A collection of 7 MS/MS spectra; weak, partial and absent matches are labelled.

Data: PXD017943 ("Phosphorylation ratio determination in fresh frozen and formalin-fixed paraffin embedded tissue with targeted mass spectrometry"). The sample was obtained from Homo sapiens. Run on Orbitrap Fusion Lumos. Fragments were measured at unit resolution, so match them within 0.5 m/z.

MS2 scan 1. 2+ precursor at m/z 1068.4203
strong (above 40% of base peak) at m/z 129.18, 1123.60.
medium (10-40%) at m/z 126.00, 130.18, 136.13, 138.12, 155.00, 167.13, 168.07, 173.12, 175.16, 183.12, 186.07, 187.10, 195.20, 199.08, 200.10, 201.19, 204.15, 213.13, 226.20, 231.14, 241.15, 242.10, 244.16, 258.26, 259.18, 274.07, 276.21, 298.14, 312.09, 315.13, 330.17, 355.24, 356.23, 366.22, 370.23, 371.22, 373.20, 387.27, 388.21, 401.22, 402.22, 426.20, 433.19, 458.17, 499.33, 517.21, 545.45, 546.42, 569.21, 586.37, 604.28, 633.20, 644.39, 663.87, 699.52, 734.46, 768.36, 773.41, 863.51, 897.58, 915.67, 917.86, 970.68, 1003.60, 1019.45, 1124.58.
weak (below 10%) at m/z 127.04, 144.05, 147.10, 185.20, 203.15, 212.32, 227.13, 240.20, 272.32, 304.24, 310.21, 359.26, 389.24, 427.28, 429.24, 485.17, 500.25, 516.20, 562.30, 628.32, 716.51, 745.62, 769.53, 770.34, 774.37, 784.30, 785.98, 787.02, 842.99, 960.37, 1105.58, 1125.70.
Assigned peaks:
136.13: immonium Y
175.16: a2 or y1
185.20: b2-H2O
203.15: b2
304.24: y2
370.23: b4-H2O
388.21: b4
499.33: b5-H2O
517.21: b5
562.30: y4
586.37: b6-H2O
604.28: b6
734.46: y6
897.58: y7
1105.58: y9-H2O
1123.60: y9
1124.58: y9 isotope
Shortlist:
1. DSGQESES(+79.97)IPEYTAEEER	90%
2. DSGQES(+79.97)ESIPEYTAEEER	5%
Formula: C83H127N22O42P | Calculated monoisotopic mass: 2134.8216 Da | Share of listed intensity explained: 22%

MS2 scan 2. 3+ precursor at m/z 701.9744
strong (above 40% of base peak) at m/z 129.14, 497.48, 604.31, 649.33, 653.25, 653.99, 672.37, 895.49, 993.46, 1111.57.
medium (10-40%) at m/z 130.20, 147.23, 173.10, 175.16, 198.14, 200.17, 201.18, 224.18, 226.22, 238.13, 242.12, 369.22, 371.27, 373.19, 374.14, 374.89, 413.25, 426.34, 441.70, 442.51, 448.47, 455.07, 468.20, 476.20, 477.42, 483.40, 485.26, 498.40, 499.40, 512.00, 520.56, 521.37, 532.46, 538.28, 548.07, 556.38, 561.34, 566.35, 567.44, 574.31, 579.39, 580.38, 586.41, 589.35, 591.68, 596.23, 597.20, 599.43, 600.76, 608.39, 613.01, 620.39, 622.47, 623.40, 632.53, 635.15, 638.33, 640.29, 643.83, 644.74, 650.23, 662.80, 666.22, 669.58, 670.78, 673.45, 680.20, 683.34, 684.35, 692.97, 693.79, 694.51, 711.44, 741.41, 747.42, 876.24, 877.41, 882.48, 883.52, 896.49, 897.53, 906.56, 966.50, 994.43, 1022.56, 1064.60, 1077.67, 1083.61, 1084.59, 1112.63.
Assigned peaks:
175.16: y1
413.25: b9++
477.42: b11++
497.48: y9++
512.00: b12-H2O++ or b4
556.38: b13++
640.29: b6 or y13++
672.37: y6
673.45: y6 isotope
711.44: b7
741.41: y7-H3PO4
882.48: b10
895.49: y9-H3PO4
966.50: y10-H3PO4
993.46: y9
994.43: y9 isotope
1064.60: y10
1111.57: b13
1112.63: b13 isotope
Shortlist:
1. EERPGAAGGGASAPGS(+79.97)PEEAAR	99%
Formula: C81H131N28O36P | Calculated monoisotopic mass: 2102.9018 Da | Share of listed intensity explained: 25%

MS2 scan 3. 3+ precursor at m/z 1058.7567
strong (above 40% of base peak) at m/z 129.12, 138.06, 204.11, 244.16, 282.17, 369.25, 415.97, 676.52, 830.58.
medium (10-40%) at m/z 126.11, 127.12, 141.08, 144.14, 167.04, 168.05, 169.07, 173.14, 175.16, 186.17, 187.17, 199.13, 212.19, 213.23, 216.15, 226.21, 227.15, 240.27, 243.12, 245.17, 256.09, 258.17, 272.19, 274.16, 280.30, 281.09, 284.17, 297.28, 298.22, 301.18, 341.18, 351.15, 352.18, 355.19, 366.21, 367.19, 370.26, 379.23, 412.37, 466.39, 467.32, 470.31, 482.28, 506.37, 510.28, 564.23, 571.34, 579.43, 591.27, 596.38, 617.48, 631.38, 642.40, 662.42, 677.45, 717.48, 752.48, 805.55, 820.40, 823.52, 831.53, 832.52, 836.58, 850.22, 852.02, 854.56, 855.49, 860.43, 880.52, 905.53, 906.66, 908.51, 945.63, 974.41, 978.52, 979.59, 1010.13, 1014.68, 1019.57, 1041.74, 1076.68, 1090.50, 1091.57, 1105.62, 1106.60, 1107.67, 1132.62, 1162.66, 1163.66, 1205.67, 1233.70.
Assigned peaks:
129.12: b2
175.16: y1
258.17: b3
272.19: y2
355.19: b4
369.25: y3
370.26: y3 isotope
415.97: y8++
506.37: y4
617.48: y12++
662.42: y6
820.40: a8
823.52: y16++
830.58: y8
831.53: y8 isotope
945.63: y9
1105.62: y10
1106.60: y10 isotope
1162.66: y11
1233.70: y12
Shortlist:
1. AGEPNS(+79.97)PDAEEANS(+79.97)PDVTAGC(+57.02)DPAGVHPPR	95%
Formula: C123H190N38O55P2S | Calculated monoisotopic mass: 3173.2435 Da | Share of listed intensity explained: 26%

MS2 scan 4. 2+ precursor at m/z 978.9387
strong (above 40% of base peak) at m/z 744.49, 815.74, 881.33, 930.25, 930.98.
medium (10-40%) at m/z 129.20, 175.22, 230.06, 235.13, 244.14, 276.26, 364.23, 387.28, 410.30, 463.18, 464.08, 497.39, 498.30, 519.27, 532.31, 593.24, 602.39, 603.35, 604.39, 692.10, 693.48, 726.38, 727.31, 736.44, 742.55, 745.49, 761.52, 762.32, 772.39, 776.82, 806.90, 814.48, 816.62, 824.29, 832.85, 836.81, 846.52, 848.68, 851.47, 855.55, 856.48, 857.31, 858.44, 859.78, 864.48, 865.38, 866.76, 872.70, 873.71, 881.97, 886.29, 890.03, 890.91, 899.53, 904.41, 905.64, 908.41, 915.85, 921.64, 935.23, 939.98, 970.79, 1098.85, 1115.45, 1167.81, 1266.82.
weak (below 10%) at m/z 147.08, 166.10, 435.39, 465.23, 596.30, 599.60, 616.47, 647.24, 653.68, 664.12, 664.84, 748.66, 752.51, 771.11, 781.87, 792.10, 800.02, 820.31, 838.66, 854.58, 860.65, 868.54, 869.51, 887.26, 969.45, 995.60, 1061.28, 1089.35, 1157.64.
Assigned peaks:
129.20: y1-H2O
147.08: y1
230.06: b2
276.26: y2
387.28: y3-NH3
464.08: b4
519.27: y4
593.24: b5
647.24: y5
726.38: y6-H2O
744.49: y6
745.49: y6 isotope
761.52: b7-H3PO4
815.74: y14-H3PO4++ or y13++
858.44: b8-H3PO4
872.70: y7
930.25: prec-H3PO4++
1098.85: y9
1115.45: b10-H3PO4
1266.82: y11-H3PO4
Shortlist:
1. TQPHEVS(+79.97)PEQPKDQEK	99%
Formula: C79H126N23O33P | Calculated monoisotopic mass: 1955.8626 Da | Share of listed intensity explained: 30%

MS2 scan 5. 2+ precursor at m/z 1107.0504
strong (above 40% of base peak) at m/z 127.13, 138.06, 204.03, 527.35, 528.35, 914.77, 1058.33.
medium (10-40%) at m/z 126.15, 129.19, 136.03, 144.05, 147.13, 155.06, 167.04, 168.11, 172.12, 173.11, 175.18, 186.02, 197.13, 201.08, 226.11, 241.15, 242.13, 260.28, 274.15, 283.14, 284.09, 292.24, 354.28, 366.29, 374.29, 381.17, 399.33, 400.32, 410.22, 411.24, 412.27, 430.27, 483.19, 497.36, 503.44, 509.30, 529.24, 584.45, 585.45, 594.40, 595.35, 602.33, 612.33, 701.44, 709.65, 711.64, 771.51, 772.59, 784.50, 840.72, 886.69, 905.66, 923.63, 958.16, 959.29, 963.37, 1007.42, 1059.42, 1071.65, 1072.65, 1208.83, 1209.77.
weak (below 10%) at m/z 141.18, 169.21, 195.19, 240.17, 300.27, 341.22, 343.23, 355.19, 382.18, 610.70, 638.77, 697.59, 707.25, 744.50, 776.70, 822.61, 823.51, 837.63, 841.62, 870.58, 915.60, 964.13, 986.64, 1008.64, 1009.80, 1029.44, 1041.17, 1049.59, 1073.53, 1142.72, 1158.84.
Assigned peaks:
129.19: y1-H2O
147.13: y1
201.08: b2
242.13: y2-H2O
260.28: y2 or a3
374.29: y3
503.44: y4
602.33: y5
701.44: y6
886.69: y8 or y16++
914.77: y18-H3PO4++ or y17++
1058.33: prec-H3PO4++
1071.65: y10
1072.65: y10 isotope
1208.83: y11
1209.77: y11 isotope
Shortlist:
1. TVSPGSVS(+79.97)PIHGQGQVVENLK	95%
Formula: C92H154N27O34P | Calculated monoisotopic mass: 2212.0889 Da | Share of listed intensity explained: 20%

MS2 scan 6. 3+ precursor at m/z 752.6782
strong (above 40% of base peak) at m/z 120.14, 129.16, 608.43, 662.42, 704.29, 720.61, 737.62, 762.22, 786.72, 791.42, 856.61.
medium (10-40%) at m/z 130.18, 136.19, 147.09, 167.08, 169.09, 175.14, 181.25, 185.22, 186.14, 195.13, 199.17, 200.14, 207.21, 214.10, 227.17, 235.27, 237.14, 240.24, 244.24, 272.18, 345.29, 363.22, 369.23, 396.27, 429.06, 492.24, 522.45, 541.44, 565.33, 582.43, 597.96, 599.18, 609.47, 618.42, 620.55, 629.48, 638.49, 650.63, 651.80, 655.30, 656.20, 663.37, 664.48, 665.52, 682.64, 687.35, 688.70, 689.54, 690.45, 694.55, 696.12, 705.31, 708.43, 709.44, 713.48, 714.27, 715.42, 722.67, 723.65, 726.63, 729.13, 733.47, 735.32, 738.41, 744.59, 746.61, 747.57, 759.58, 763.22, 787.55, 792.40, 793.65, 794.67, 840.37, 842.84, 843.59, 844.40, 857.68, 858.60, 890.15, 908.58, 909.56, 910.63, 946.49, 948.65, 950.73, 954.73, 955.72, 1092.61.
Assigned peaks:
175.14: y1
199.17: b3++
369.23: a3
565.33: y4
620.55: b12-H3PO4++
694.55: y5 or a6
791.42: y6
792.40: y6 isotope
Shortlist:
1. KT(+79.97)SLVIVESADNQPETC(+57.02)ER	75%

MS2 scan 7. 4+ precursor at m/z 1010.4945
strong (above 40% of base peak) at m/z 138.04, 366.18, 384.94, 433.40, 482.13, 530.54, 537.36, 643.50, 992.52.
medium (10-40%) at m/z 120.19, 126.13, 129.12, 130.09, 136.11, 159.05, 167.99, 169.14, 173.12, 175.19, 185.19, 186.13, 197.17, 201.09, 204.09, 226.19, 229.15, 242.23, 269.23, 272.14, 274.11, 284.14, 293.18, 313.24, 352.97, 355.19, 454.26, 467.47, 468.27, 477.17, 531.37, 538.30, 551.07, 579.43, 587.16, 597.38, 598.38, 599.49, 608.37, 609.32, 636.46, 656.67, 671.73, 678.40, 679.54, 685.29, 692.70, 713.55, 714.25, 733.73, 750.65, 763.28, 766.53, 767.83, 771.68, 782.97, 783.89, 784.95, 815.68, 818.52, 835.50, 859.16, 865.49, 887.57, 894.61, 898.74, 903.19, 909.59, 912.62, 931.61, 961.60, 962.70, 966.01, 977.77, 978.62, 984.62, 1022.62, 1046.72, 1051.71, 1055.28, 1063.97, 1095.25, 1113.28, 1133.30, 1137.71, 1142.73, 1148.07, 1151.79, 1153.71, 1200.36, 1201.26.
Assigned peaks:
159.05: immonium W
175.19: y1
384.94: b8-H3PO4++
433.40: b9-H3PO4++ or y9++
482.13: b10-H3PO4++ or b9++
537.36: y5
538.30: y5 isotope
579.43: b11++
587.16: b12-H3PO4++
608.37: y6
643.50: b13-H3PO4++
679.54: y7
766.53: y8
815.68: b17-H3PO4++
859.16: b18-H3PO4++
865.49: y9
961.60: y28+++ or y29-H3PO4+++
1051.71: y11
1113.28: y21++
Shortlist:
1. GS(+79.97)PPRPPPPPPLLGTVSSPSSS(+79.97)PTHLWTGEVSAAPPPAR	35%
2. GS(+79.97)PPRPPPPPPLLGTVSSPSSSPTHLWT(+79.97)GEVSAAPPPAR	25%
3. GS(+79.97)PPRPPPPPPLLGTVSSPSS(+79.97)SPTHLWTGEVSAAPPPAR	10%
4. GS(+79.97)PPRPPPPPPLLGTVSSPSSSPT(+79.97)HLWTGEVSAAPPPAR	5%